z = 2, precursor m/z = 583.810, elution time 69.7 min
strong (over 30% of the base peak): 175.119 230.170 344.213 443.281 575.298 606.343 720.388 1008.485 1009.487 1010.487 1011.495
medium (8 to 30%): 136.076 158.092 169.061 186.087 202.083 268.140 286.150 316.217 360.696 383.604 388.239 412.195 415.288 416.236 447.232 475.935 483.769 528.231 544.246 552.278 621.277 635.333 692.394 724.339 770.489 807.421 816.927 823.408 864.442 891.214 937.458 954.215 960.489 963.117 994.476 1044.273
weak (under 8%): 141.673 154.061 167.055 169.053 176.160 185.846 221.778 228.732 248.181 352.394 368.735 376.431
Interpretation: (tmt)-NVYNSGQR - very high
Molecular formula: C46[13C]4H80N15[15N]O16
Calculated monoisotopic mass: 1165.6043 Da
Matched intensity: 52%
Cleavages seen: 7 of 7
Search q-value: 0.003
Source protein: Heterogeneous nuclear ribonucleoprotein U-like protein 2 (HNRNPUL2, Q1KMD3)
Matched peaks:
  136.076 immonium Y
  158.092 y1-17
  175.119 y1
  186.087 int GQ
  202.083 int NS
  230.170 intact tag
  286.150 y2-17
  316.217 a1
  344.213 b1
  415.288 a2
  443.281 b2
  447.232 y4
  544.246 y5-17
  575.298 precursor-17^2
  606.343 b3
  692.394 a4
  720.388 b4
  724.339 y6
  807.421 b5
  823.408 y7
  864.442 b6

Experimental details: In terms of species, the sample is from Homo sapiens. The sample: material: lung tissue; clinical group: never-smoker lung adenocarcinoma without EGFR or ALK alteration; extract: tryptic peptides, high-pH reversed-phase fraction, global proteome; fraction: 10. The proteins were cleaved with trypsin. Instrument: Q Exactive, HCD.